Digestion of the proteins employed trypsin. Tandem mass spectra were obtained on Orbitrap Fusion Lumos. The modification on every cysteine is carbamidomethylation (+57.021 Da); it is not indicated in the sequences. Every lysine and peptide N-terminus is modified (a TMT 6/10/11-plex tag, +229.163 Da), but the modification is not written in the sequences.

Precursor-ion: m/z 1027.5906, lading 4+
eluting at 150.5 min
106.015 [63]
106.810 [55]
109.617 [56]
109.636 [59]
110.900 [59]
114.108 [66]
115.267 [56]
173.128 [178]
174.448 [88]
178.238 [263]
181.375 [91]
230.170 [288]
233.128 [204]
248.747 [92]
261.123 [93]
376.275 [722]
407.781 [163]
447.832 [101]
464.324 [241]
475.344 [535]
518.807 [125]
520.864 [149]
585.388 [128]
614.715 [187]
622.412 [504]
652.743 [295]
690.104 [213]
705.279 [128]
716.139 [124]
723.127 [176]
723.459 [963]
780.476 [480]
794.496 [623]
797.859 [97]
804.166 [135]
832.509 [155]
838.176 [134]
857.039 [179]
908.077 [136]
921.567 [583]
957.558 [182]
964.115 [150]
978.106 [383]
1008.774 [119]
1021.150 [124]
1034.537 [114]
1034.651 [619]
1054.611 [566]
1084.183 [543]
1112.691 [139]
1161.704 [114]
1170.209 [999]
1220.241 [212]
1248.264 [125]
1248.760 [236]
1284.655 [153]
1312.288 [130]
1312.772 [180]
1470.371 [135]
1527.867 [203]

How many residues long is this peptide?
Its length is 29 residues.

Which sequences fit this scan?
KNIILEEGKEILVGDVGQTVDDPYATFVK
ID confidence: near certain, 99%

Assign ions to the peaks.
376.275 → y_1
475.344 → y_2
622.412 → y_3
723.459 → y_4
794.496 → y_5
957.558 → y_6
1054.611 → y_7
1284.655 → y_9
407.781 → b_3(2+)
464.324 → b_4(2+)
520.864 → b_5(2+)
585.388 → b_6(2+)
857.039 → b_9(2+)
921.567 → b_10(2+)
614.715 → b_10(3+)
978.106 → b_11(2+)
1034.651 → b_12(2+)
690.104 → b_12(3+)
1084.183 → b_13(2+)
723.127 → b_13(3+)
1112.691 → b_14(2+)
1170.209 → b_15(2+)
780.476 → b_15(3+)
1248.264 → b_17(2+)
832.509 → b_17(3+)
1312.288 → b_18(2+)
518.807 → y_7-18(2+)
1161.704 → b_15-17(2+)
233.128 → int. PY-28
261.123 → int. PY
230.170 → cleaved tag
1248.760 → b_17(2+) iso1

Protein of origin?
ADF-H domain-containing protein (MANF, A0ABI7ZQ15), residues 89 to 117.

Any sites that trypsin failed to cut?
2, on the C-terminal side of K1 and K9.